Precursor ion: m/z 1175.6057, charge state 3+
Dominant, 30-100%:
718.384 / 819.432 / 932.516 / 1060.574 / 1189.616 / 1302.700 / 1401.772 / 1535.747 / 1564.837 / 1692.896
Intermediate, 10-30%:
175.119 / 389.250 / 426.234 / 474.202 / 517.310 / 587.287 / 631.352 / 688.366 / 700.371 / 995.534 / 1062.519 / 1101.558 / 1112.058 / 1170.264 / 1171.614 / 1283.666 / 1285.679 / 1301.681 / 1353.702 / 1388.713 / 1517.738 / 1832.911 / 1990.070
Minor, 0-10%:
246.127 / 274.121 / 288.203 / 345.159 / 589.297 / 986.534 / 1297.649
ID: C[Carbamidomethyl]LAEILK[Carbamidomethyl]TDSLSM[Oxidation]PSIQYVLEQLTSNQTLR - medium, 70%
Ion assignments: 175.119: y1; 246.127: a2; 274.121: b2; 288.203: y2; 345.159: b3; 389.250: y3; 426.234: int(PSIQ); 474.202: b4; 517.310: y4; 587.287: b5; 589.297: int(PSIQY); 631.352: y5; 688.366: int(PSIQYV); 700.371: b6; 718.384: y6; 819.432: y7; 932.516: y8; 986.534: b8; 995.534: y17++; 1060.574: y9; 1062.519: b18++; 1101.558: b9; 1112.058: b19++; 1171.614: y10-H2O; 1189.616: y10; 1283.666: b11-H2O; 1285.679: y11-NH3; 1301.681: b11; 1302.700: y11; 1353.702: b23++; 1388.713: b12; 1401.772: y12; 1517.738: b13-H2O; 1535.747: b13; 1564.837: y13; 1692.896: y14; 1832.911: b16; 1990.070: y17

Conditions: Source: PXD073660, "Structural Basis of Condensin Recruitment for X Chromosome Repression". Organism(s): Caenorhabditis elegans. The study asks how the C. elegans dosage compensation condensin IDC is recruited to the X chromosomes and identifies SDC-3 as an adaptor binding the DPY-27 elbow. Purified recombinant condensin IDC subcomplexes and SDC-3 fragments were cross-linked with BS3 and analysed by cross-linking mass spectrometry to support cryo-EM structural modelling. Recorded for this sample: treatment: BS3 cross-linking; dose: 0.5 mM BS3; extract: in-gel trypsin digest of cross-linked bands. Digestion: trypsin. Instrument for these spectra: Orbitrap Ascend.